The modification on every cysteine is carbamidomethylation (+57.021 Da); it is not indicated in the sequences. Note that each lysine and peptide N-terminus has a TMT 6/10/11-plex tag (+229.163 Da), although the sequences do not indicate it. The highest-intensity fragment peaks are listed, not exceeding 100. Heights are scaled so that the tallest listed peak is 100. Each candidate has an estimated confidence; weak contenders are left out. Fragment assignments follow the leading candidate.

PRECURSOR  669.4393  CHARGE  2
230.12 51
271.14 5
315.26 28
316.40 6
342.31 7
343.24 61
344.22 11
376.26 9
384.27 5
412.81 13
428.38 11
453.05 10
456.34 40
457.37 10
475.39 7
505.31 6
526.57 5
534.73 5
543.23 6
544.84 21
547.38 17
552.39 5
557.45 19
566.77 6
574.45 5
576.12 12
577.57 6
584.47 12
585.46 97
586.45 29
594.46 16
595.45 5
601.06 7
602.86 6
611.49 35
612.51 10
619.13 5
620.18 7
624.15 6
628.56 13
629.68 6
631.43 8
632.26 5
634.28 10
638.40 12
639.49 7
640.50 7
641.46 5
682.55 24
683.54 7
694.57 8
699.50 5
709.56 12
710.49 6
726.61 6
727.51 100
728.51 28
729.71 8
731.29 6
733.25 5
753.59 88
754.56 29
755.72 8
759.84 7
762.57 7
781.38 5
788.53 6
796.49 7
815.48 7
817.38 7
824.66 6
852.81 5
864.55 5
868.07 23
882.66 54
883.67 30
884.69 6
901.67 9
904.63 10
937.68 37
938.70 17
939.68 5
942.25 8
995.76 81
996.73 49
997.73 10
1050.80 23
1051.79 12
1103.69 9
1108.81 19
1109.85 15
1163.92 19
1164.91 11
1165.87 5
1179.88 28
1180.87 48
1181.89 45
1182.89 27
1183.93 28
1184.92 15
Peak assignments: 611.49 -> y5 | 682.55 -> y6 | 753.59 -> y7 | 882.66 -> y8 | 995.76 -> y9 | 343.24 -> b1 | 456.34 -> b2 | 585.46 -> b3 | 727.51 -> b5 | 824.66 -> b6 | 937.68 -> b7 | 1050.80 -> b8 | 1163.92 -> b9 | 384.27 -> y3-17 | 594.46 -> y5-17 | 864.55 -> y8-18 | 638.40 -> b4-18 | 709.56 -> b5-18 | 315.26 -> a1 | 428.38 -> a2 | 557.45 -> a3 | 628.56 -> a4 | 699.50 -> a5 | 457.37 -> b2 13C | 586.45 -> b3 13C | 595.45 -> y5-17 13C | 612.51 -> y5 13C | 683.54 -> y6 13C | 710.49 -> b5-18 13C | 728.51 -> b5 13C | 754.56 -> y7 13C | 883.67 -> y8 13C | 938.70 -> b7 13C | 996.73 -> y9 13C | 1051.79 -> b8 13C | 1164.91 -> b9 13C
Matches:
#1 LLEAAPLLLR (99%)
Mods: only the fixed ones | Monoisotopic mass: 1336.8645 Da | Error: -0.3 ppm | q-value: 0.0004 | Measured neutral mass: 1336.864 Da

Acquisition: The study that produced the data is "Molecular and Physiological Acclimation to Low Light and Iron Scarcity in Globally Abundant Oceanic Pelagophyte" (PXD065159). Material from Pelagomonas calceolata was analysed. Sample details: strain: CCMP1756; material: cells; medium: Aquil synthetic seawater; mixed conditions: iron replete, deplete and resupply at high and low light, day and night, plus pooled reference; fraction: 9. The protease here was trypsin. Spectra were acquired by CID fragmentation; the instrument was LTQ Orbitrap Velos. Fragment masses are of low resolution, good to about 0.5 m/z.